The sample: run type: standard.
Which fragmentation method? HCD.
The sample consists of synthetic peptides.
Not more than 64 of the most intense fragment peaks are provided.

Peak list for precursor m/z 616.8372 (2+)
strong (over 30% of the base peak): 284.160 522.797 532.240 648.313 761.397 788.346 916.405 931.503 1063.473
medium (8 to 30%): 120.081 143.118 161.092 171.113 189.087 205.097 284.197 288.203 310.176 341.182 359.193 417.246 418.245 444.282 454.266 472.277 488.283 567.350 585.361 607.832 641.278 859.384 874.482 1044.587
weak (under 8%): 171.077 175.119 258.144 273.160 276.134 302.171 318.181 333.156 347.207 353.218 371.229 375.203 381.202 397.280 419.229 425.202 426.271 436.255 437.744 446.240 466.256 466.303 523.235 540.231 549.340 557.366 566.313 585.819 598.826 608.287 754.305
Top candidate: TSLGLLC[Carbamidomethyl]AELR, 99%
Modifications: carbamidomethylation on C7; Calculated mass: 1231.6595 Da; Intensity explained: 65%; Backbone bonds with an ion: 10 of 10; Observed mass: 1231.660 Da
Peak labels: {"int(LG-CO)": 143.118, "a2": 161.092, "b2-H2O": 171.077, "int(LG)": 171.113, "y1": 175.119, "b2": 189.087, "int(SLG)": 258.144, "b3-H2O": 284.160, "int(LGL)": 284.197, "y2": 288.203, "b3": 302.171, "b4-H2O": 341.182, "b4": 359.193, "int(SLGL)": 371.229, "y6 2+": 381.202, "int(LGLL)": 397.280, "y3": 417.246, "y7 2+": 437.744, "a5": 444.282, "b5-H2O": 454.266, "y8 2+": 466.256, "b5": 472.277, "y4": 488.283, "y9 2+": 522.797, "a6": 557.366, "y10 2+": 566.313, "b6-H2O": 567.350, "b6": 585.361, "prec-H2O 2+": 607.832, "y5": 648.313, "y6": 761.397, "y7": 874.482, "y8": 931.503, "y9": 1044.587}